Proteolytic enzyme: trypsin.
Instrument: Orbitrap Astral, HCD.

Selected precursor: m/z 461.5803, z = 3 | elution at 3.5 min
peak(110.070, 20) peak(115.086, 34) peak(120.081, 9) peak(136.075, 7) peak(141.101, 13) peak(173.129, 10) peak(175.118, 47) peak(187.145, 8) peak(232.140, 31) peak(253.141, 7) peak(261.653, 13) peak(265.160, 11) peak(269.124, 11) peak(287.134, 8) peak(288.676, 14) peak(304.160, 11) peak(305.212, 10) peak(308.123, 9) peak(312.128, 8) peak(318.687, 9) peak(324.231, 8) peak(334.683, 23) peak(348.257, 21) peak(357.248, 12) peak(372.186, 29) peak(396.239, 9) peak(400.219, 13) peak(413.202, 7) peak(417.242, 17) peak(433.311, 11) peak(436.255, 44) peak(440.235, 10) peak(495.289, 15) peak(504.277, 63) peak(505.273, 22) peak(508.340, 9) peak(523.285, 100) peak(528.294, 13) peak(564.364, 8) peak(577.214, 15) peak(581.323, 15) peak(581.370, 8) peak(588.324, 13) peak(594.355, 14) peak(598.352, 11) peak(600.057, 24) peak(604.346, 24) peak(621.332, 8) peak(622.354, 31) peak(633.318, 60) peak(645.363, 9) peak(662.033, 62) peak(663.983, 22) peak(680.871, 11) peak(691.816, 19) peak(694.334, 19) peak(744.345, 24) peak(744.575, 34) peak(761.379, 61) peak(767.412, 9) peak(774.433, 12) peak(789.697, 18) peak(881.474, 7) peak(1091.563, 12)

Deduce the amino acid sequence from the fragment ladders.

A precursor at m/z 461.5803 with charge 3+ means a neutral mass of 1381.719 Da.

y-ion ladder, read starting at the C-terminus, from H2O plus a proton (19.018):
y1 175.118: +156.100 = R
y2 304.160: +129.042 = E
y3 417.242: +113.082 = L/I
y4 504.277: +87.035 = S
y5 633.318: +129.041 = E
y6 761.379: +128.061 = Q
Interval from the last y ion to the full peptide (MH+): 621.35 = a gap that this step does not resolve

b series, N-terminal residue first, counted from a proton (1.007):
b1 436.255: +435.248 = M with the terminal +304.21
b2 523.285: +87.030 = S
b3 622.354: +99.069 = V

(tmtpro)-MSVQESLER matches; calculated mass 1381.720 Da. The masses do not tell L from I, so that choice is not read from the ladders.

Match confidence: secure
Peak labels: 175.118 y1+ | 304.160 y2+ | 417.242 y3+ | 504.277 y4+ | 633.318 y5+ | 761.379 y6+ | 436.255 b1+ | 523.285 b2+ | 622.354 b3+ | 287.134 y2-NH3+ | 400.219 y3-NH3+ | 744.345 y6-NH3+ | 372.186 y6-H2O++ | 505.273 b2-H2O+ | 604.346 b3-H2O+ | 495.289 a2+ | 594.355 a3+ | 305.212 tag ion